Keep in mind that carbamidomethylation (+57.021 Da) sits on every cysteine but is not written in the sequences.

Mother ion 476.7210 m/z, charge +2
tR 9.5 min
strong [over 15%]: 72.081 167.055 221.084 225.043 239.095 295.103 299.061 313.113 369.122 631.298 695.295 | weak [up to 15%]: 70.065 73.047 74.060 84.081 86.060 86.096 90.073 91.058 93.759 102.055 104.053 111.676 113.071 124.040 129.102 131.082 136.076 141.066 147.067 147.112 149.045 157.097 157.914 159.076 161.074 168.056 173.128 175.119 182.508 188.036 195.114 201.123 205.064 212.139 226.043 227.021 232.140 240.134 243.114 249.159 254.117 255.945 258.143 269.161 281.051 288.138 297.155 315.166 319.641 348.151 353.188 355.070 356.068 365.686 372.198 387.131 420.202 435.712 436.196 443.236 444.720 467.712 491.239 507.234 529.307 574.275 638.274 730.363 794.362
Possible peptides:
  GTVGMAGM[Oxidation]GR, 0.60
  GTVGM[Oxidation]AGMGR, 0.40
These differ only in where the modification sits.
Ion assignments (best match): 175.12 y1, 232.14 y2, 436.20 y4, 507.23 y5, 254.12 y5++, 638.27 y6, 319.64 y6++, 695.30 y7, 348.15 y7++, 794.36 y8, 159.08 b2, 258.14 b3, 315.17 b4, 372.20 y4-CH4SO, 443.24 y5-CH4SO, 574.28 y6-CH4SO, 631.30 y7-CH4SO, 730.36 y8-CH4SO, 141.07 b2-H2O, 240.13 b3-H2O, 297.16 b4-H2O, 131.08 a2, 444.72 prec-CH4SO++, 467.71 prec-H2O++, 288.14 int VGM, 72.08 immonium V, 74.06 immonium T, 104.05 immonium M

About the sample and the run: Sample details: organism: Arabidopsis thaliana; strain: Columbia; material: native 2D gel piece of submerged culture medium; genotype: wild type; medium: B5 liquid medium with 1% sucrose; extract: in-gel Lys-C/trypsin digest. The peptides come from proteins digested with trypsin. Mass spectrometer Q Exactive, fragmentation HCD.